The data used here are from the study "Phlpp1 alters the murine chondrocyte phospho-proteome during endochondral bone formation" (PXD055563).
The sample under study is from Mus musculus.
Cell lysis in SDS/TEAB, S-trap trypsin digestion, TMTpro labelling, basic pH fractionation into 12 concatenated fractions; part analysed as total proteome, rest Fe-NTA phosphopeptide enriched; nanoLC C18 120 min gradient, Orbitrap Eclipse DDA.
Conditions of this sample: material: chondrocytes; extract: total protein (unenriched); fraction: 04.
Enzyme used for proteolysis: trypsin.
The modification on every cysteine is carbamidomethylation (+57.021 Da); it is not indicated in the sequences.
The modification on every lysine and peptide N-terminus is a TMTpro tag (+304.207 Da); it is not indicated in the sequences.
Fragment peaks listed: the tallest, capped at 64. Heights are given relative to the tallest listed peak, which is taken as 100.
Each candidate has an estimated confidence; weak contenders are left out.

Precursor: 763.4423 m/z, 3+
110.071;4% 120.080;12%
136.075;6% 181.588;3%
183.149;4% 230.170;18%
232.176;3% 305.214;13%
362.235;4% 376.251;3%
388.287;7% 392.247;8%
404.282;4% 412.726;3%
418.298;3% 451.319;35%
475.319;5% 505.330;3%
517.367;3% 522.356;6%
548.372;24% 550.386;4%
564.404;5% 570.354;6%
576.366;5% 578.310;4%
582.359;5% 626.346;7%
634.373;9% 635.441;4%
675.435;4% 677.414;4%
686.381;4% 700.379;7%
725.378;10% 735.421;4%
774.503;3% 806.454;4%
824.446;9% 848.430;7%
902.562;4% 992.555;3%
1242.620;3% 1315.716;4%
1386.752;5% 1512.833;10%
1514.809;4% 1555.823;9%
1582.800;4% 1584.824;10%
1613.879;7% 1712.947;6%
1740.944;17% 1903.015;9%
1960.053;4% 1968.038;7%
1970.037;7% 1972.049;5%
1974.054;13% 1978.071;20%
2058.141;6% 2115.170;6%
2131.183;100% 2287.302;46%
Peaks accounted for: 120.08 imm F | 305.21 whole tag | 362.24 b1 | 451.32 y1 | 475.32 b2 | 548.37 y2 | 576.37 b3 | 675.44 b4 | 677.41 y3 | 774.50 b5 | 902.56 b6 | 1315.72 y8 | 1386.75 y9 | 1512.83 b11 | 1514.81 y10 | 1613.88 y11 | 1712.95 y12 | 1740.94 b13
Sequence: GLTVVQAFQELVEPK, carrying a sodium ion in place of a proton (+21.982 Da) at an undetermined site
Confidence: 0.90
Protein match: Farnesyl pyrophosphate synthase (Fdps, Q920E5); Residues: 61-75; Observed mass: 2287.305 Da